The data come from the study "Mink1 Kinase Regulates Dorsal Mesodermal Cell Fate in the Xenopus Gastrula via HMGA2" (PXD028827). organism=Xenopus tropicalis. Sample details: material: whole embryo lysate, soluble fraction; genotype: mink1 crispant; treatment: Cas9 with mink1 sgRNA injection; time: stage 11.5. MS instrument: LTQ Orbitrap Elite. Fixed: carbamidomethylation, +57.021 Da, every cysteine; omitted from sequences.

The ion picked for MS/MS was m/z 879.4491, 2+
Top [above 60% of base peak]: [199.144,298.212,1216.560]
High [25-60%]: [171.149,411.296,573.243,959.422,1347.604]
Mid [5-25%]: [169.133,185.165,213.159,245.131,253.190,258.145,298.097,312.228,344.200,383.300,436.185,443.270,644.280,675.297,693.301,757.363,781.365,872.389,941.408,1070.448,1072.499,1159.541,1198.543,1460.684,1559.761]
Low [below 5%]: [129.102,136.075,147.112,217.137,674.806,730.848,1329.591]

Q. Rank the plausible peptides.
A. VVVLMGSISDLAHCEK [99%]

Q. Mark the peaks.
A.
- b2, 199.14
- b3, 298.21
- y11, 1216.56
- y12, 1347.60
- a2, 171.15
- y4, 573.24
- y8, 959.42
- b4, 411.30
- y6, 757.36
- y5, 644.28
- y13, 1460.68
- y3, 436.19
- int. VL, 213.16
- y10, 1159.54
- y9, 1072.50
- int. VVL, 312.23
- y7, 872.39
- int. VL-CO, 185.17
- int. VVLM, 443.27
- int. VLM, 344.20
- y14, 1559.76
- a4, 383.30
- y11-H2O, 1198.54
- int. HC, 298.10
- y8-H2O, 941.41
- y2-H2O, 258.15
- int. LM, 245.13
- int. LM-CO, 217.14
- y1-H2O, 129.10
- y1, 147.11
- y12-H2O, 1329.59
- y13^2, 730.85

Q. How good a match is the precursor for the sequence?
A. m/z calculated: 879.4499. Resulting error: -0.9 ppm.